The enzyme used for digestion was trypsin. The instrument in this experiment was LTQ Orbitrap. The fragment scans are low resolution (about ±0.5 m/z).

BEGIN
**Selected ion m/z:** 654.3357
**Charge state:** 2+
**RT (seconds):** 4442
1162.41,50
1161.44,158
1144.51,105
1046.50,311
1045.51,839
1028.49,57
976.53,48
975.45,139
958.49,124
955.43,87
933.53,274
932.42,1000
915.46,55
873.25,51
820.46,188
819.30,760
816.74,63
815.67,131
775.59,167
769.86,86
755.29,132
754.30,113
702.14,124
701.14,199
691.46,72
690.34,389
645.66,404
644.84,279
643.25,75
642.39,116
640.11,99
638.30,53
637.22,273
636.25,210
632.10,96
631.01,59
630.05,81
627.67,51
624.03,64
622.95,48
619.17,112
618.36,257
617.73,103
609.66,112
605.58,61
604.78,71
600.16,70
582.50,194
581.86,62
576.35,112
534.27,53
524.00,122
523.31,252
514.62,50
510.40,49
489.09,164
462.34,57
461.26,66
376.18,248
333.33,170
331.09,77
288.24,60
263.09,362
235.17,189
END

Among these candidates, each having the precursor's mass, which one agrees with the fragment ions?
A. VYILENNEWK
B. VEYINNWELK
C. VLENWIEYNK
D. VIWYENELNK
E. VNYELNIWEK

Option A. Compare the matched b and y ions: 15 for A, 3 for B, 5 for C, 4 for D and 4 for E.

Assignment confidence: 0.99
Assignments:
235.17  a(2)+
263.09  b(2)+
376.18  b(3)+
461.26  a(4)+
523.31  y(8)++
576.35  y(4)+
600.16  b(5)-H2O+
604.78  y(9)++
618.36  b(5)+
619.17  b(5)+ isotope
645.66  prec-H2O++
690.34  y(5)+
691.46  y(5)+ isotope
819.30  y(6)+
820.46  y(6)+ isotope
915.46  y(7)-NH3+
932.42  y(7)+
933.53  y(7)+ isotope
958.49  b(8)-NH3+
975.45  b(8)+
976.53  b(8)+ isotope
1028.49  y(8)-NH3+
1045.51  y(8)+
1046.50  y(8)+ isotope
1144.51  b(9)-NH3+
1161.44  b(9)+
1162.41  b(9)+ isotope